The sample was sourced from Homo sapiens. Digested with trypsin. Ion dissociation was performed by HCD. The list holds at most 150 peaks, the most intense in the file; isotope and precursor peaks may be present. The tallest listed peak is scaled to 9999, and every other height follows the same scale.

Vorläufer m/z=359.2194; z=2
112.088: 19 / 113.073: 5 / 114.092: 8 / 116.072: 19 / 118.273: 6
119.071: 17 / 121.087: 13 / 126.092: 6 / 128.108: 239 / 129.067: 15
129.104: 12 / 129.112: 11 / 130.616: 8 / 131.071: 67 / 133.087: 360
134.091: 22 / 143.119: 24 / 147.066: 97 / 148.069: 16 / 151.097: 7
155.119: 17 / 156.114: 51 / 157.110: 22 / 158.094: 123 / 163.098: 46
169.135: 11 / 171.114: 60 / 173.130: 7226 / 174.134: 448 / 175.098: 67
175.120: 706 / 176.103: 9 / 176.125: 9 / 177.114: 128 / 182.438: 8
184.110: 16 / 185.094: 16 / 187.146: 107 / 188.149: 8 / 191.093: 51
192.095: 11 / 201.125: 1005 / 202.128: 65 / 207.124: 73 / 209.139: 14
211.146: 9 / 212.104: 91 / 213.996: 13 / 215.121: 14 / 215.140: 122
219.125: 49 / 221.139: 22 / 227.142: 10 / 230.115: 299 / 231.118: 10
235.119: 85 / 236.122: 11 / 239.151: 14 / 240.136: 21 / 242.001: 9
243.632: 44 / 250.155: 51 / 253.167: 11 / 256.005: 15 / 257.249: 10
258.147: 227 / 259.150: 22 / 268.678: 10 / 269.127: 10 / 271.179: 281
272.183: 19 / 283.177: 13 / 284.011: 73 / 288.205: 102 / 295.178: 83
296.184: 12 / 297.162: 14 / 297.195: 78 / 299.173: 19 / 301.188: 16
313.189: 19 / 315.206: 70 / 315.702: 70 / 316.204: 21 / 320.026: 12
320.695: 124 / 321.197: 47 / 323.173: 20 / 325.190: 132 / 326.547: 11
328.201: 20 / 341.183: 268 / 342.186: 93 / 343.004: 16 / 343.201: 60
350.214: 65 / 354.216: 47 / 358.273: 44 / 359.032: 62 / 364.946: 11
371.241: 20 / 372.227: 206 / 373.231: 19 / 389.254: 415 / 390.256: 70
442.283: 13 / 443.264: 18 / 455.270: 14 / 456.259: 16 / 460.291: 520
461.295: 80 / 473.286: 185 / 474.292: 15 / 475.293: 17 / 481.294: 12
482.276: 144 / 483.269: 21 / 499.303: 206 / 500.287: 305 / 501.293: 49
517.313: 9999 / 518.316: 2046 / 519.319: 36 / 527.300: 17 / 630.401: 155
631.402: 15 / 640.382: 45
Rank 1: SLGATLR, 0.99
Modifications: none; Formula: C30H56N10O10; Monoisotopic mass: 716.4181 Da; Explained intensity: 88%
Peak annotations: 112.088 is imm R-NH3, 129.067 is int GA, 143.119 is int LG-CO, 157.110 is y1-H2O, 158.094 is y1-NH3, 171.114 is int LG, 173.130 is a2, 174.134 is a2 13C, 175.120 is y1, 176.125 is y1 13C, 187.146 is int TL-CO, 188.149 is int TL-CO 13C, 201.125 is b2, 202.128 is b2 13C, 212.104 is int GAT-H2O, 215.140 is int TL, 230.115 is int GAT, 231.118 is int GAT 13C, 240.136 is b3-H2O, 250.155 is y5-H2O(2+), 258.147 is b3, 259.150 is b3 13C, 271.179 is y2-NH3, 272.183 is y2-NH3 13C, 288.205 is y2, 315.702 is y6(2+), 316.204 is y6(2+) 13C, 343.201 is int LGAT, 350.214 is parent-H2O(2+), 371.241 is y3-H2O, 372.227 is y3-NH3, 373.231 is y3-NH3 13C, 389.254 is y3, 390.256 is y3 13C, 442.283 is y4-H2O, 443.264 is y4-NH3, 460.291 is y4, 461.295 is y4 13C, 499.303 is y5-H2O, 500.287 is y5-NH3, 501.293 is y5-NH3 13C, 517.313 is y5, 518.316 is y5 13C, 519.319 is y5 13C2, 630.401 is y6, 631.402 is y6 13C